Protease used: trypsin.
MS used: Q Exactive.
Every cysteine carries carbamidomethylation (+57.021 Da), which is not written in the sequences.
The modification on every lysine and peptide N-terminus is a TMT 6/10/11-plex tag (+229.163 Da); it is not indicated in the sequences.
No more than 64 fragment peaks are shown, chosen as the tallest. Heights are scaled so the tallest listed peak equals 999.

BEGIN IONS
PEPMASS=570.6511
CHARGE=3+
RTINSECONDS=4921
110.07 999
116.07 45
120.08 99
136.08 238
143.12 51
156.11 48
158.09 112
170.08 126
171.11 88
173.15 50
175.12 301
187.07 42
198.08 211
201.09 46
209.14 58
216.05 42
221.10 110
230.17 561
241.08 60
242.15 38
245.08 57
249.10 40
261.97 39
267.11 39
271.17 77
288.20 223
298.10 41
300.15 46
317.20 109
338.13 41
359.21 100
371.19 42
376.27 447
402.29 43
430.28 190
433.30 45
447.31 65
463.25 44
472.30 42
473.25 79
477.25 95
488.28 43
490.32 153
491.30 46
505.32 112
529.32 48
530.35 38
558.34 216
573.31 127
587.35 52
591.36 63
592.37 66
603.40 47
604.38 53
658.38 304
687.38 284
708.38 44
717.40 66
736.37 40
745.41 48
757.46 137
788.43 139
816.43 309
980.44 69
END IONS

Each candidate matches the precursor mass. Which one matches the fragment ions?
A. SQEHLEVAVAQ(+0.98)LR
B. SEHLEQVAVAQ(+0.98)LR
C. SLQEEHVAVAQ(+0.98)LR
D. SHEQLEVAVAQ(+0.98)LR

Option C, SLQEEHVAVAQ(+0.98)LR. How many b and y ions match? 8 for A, 8 for B, 12 for C and 8 for D.

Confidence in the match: very high, 98%
Annotated peaks:
110.07,immonium H
143.12,int. VA-CO
158.09,y1-NH3
171.11,int. VA
175.12,y1
201.09,int. AQ(+0.98)
230.17,tag ion
242.15,int. LQ
249.10,int. EH-H2O
267.11,int. EH
271.17,y2-NH3
288.20,y2
300.15,int. VAQ(+0.98)
317.20,b1
371.19,int. LQE
402.29,a2
430.28,b2
477.25,b6 2+
488.28,y4
530.35,a3
558.34,b3
587.35,y5
658.38,y6
687.38,b4
757.46,y7
788.43,a5
816.43,b5